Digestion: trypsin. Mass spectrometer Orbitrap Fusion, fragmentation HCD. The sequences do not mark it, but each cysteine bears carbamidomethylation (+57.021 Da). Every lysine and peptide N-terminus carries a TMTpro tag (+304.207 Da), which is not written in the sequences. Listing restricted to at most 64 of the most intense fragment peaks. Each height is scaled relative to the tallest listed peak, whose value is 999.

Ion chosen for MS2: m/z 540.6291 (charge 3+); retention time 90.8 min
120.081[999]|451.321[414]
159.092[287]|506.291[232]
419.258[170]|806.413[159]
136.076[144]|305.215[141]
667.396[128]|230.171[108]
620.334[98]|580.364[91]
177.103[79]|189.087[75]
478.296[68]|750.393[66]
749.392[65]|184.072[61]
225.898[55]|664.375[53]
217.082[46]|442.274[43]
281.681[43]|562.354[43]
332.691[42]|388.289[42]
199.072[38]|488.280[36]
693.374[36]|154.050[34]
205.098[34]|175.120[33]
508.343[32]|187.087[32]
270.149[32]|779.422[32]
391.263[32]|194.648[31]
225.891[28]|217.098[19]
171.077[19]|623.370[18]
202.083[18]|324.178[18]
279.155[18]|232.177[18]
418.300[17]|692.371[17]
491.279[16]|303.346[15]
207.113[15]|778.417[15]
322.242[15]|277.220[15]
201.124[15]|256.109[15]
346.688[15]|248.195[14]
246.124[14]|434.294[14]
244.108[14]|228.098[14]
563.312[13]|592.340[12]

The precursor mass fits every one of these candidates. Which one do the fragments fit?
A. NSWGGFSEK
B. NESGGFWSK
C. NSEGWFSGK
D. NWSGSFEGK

A
The b and y ion matches total 8 for A, 2 for B, 4 for C and 5 for D.

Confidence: 0.99
Ions assigned:
* 120.08 = imm F
* 451.32 = y1
* 159.09 = imm W
* 506.29 = b2
* 419.26 = b1
* 806.41 = b5
* 305.22 = cleaved tag
* 667.40 = y3
* 580.36 = y2
* 177.10 = internal GF-28
* 189.09 = internal SE-28
* 478.30 = a2
* 749.39 = b4
* 664.38 = a3
* 217.08 = internal SE
* 281.68 = y2-18^2
* 562.35 = y2-18
* 199.07 = internal SE-18
* 488.28 = b2-18
* 205.10 = internal GF
* 391.26 = a1
* 692.37 = b3
* 778.42 = a5
* 434.29 = y1-17
* 244.11 = internal WG